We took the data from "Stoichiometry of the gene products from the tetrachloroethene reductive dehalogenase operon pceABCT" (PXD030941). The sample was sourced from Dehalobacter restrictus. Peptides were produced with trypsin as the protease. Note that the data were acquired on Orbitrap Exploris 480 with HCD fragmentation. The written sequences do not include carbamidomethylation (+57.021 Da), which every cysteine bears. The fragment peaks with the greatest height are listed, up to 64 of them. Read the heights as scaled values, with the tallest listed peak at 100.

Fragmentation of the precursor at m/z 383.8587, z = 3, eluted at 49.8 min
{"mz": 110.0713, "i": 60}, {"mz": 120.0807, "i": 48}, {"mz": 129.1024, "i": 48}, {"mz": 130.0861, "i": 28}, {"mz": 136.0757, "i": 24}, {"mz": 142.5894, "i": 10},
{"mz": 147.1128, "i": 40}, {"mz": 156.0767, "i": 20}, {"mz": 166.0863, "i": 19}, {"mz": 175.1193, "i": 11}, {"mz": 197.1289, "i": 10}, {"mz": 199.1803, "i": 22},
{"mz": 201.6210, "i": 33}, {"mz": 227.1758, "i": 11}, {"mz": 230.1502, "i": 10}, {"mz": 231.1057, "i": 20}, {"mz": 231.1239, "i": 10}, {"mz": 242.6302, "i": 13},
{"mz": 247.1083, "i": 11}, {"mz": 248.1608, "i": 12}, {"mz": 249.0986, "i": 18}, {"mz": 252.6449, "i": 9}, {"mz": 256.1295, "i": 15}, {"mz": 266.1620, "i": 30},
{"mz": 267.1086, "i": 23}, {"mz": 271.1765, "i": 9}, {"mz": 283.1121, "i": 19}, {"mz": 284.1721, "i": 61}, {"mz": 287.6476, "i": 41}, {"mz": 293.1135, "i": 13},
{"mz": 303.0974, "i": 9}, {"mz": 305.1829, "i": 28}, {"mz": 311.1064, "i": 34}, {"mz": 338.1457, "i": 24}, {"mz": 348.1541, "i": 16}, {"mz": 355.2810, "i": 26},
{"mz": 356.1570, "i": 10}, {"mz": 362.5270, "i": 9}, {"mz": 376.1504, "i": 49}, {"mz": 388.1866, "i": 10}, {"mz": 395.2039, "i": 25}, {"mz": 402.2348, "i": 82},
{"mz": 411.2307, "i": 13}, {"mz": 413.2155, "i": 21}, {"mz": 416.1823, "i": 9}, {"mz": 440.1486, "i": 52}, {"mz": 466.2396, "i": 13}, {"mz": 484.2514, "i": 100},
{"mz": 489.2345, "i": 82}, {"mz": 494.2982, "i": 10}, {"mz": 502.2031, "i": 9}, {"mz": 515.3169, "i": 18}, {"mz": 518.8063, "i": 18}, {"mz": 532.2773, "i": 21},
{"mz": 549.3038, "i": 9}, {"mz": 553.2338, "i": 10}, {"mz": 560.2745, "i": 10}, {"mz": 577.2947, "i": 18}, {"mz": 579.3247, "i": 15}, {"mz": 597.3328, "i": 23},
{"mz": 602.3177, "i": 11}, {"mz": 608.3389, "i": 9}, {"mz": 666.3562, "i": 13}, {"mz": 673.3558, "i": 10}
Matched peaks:
147.11	y1
284.17	y2
142.59	y2(2+)
413.22	y3
484.25	y4
242.63	y4(2+)
597.33	y5
311.11	b2
440.15	b3
553.23	b4
129.10	y1-H2O
130.09	y1-NH3
266.16	y2-H2O
395.20	y3-H2O
466.24	y4-H2O
579.32	y5-H2O
411.23	y7-H2O(2+)
247.11	b2-CH4SO
376.15	b3-CH4SO
489.23	b4-CH4SO
602.32	b5-CH4SO
673.36	b6-CH4SO
283.11	a2
362.53	p-CH4SO(3+)
338.15	AEH internal
110.07	H immonium
136.08	Y immonium
First choice: M[Oxidation]YELLAEHK [99%]
Modified residues: oxidation on M1
Precursor mass error: +0.6 ppm
Explained intensity: 55%
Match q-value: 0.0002
Protein's organism: Dehalobacter restrictus
Measured neutral mass: 1148.554 Da
Residues whose order the peaks leave open: M1-Y2